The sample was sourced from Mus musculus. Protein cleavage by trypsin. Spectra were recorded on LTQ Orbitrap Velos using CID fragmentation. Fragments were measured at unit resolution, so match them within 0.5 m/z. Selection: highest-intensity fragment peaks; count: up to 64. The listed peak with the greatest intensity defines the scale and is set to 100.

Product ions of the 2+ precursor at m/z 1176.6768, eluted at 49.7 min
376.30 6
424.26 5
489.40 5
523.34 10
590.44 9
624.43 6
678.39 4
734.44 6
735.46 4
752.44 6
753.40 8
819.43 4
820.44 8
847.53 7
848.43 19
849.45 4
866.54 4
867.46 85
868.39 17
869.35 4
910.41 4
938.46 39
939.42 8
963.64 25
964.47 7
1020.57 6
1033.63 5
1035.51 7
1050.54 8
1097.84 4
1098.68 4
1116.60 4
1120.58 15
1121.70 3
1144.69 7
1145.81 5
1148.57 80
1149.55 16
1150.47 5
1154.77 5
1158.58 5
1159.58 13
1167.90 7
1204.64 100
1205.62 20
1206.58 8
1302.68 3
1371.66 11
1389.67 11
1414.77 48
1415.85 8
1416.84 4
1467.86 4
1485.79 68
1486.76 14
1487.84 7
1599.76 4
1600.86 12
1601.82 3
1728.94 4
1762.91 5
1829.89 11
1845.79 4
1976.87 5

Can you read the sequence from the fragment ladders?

For precursor m/z 1176.6768 and charge 2+: neutral mass 2351.339 Da.

y ions read from the C-terminal end; the starting point is water plus a proton (19.018):
y1 376.30: +357.28 = K(+229.16)
y2 489.40: +113.10 = L/I
y3 590.44: +101.04 = T
y4 753.40: +162.96 = Y
y5 866.54: +113.14 = L/I
y6 963.64: +97.10 = P
y7 1050.54: +86.90 = S
y9 1204.64: +154.10 = a gap, perhaps G + P
y11 1414.77: +210.13 = a gap, perhaps L/I + P
y12 1485.79: +71.02 = A
y13 1600.86: +115.07 = D
y14 1728.94: +128.08 = Q
y15 1829.89: +100.95 = T
Subtract the last y ion from the whole peptide (MH+): 522.46 = a gap, perhaps H + R, after taking off the terminal +229.16

Here is the b series, read from the N-terminus and starting from a proton (1.007):
b2 424.26: +423.25 = a gap, perhaps G + H, or P + P, after taking off the terminal +229.16
b3 523.34: +99.08 = V
b4 624.43: +101.09 = T
b5 752.44: +128.01 = Q
b6 867.46: +115.02 = D
b7 938.46: +71.00 = A
b8 1035.51: +97.05 = P
b9 1148.57: +113.06 = L/I
b11 1302.68: +154.11 = a gap, perhaps G + P
b12 1389.67: +86.99 = S
b13 1486.76: +97.09 = P
b14 1599.76: +113.00 = L/I
b15 1762.91: +163.15 = Y
b17 1976.87: +213.96 = a gap, perhaps D + V, or L/I + T
Last b ion to whole peptide (MH+, less water): 357.47 = K(+229.16)

Reading, N- to C-terminus: <gap 423.25>VTQDAPL<gap 154.11>SPLYTLK(+229.16) (unresolved stretches are given as masses). I and L are not distinguished.

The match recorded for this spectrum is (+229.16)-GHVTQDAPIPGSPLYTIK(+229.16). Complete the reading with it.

423.25 = (+229.16)-GH (calculated 423.243)
154.11 = PG (calculated 154.074)
Peptide mass: 2351.325 Da (calculated).

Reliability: very high, 99%
Ions assigned: y1 = 376.30 | b2 = 424.26 | y2 = 489.40 | b3 = 523.34 | y3 = 590.44 | b4 = 624.43 | b5 = 752.44 | y4 = 753.40 | y5-H2O = 848.43 | y5 = 866.54 | b6 = 867.46 | b6 13C = 868.39 | a7 = 910.41 | b7 = 938.46 | b7 13C = 939.42 | y6 = 963.64 | y6 13C = 964.47 | b8 = 1035.51 | y7 = 1050.54 | a9 = 1120.58 | b9 = 1148.57 | b9 13C = 1149.55 | y9 = 1204.64 | y9 13C = 1205.62 | b11 = 1302.68 | b12-H2O = 1371.66 | b12 = 1389.67 | y11 = 1414.77 | y11 13C = 1415.85 | y12-H2O = 1467.86 | y12 = 1485.79 | b13 = 1486.76 | b13 13C = 1487.84 | b14 = 1599.76 | y13 = 1600.86 | y13 13C = 1601.82 | y14 = 1728.94 | b15 = 1762.91 | y15 = 1829.89 | b16-H2O = 1845.79 | b17 = 1976.87